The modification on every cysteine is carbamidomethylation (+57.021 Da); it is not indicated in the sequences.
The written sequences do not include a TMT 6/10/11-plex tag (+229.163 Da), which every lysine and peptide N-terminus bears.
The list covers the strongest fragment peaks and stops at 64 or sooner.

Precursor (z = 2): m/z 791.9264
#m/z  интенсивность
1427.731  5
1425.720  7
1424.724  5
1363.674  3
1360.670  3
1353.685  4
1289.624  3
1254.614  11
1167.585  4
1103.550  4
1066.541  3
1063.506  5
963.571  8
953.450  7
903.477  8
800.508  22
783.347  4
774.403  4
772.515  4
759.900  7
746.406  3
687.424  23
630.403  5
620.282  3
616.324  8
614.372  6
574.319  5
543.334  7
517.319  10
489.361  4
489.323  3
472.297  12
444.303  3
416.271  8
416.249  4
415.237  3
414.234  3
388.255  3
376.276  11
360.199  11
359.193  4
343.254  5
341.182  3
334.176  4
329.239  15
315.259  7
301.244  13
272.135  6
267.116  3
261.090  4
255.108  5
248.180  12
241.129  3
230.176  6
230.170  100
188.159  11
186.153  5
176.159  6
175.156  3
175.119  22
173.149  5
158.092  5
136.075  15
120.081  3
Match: VSTLGLYMEANR - confident, 99%
Modified residues: only the fixed ones
Chemical formula: C66[13C]4H116N17[15N]O21S
Source protein: Translation initiation factor eIF2B subunit gamma (Eif2b3, P70541)
Protein positions: 313-324
Order not fixed by the main ion series: M8-E9, A10-N11
Annotation: 136.075 [imm Y] | 158.092 [y1-NH3] | 175.119 [y1] | 230.170 [intact tag] | 272.135 [y2-NH3] | 301.244 [a1] | 329.239 [b1] | 334.176 [internal GLY] | 359.193 [internal STLG] | 360.199 [y3] | 416.271 [b2] | 489.323 [a3] | 517.319 [b3] | 620.282 [y5] | 630.403 [b4] | 687.424 [b5] | 772.515 [a6] | 783.347 [y6] | 800.508 [b6] | 953.450 [y8] | 963.571 [b7] | 1066.541 [y9] | 1167.585 [y10] | 1254.614 [y11]

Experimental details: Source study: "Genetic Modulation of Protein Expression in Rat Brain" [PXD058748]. In terms of species, the sample is from Rattus norvegicus. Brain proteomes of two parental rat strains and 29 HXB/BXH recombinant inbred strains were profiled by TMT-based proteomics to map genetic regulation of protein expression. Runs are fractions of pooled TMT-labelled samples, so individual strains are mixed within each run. Sample conditions: material: whole brain. Enzyme: trypsin. Mass spectrometer: Orbitrap Fusion. Fragmentation method: HCD.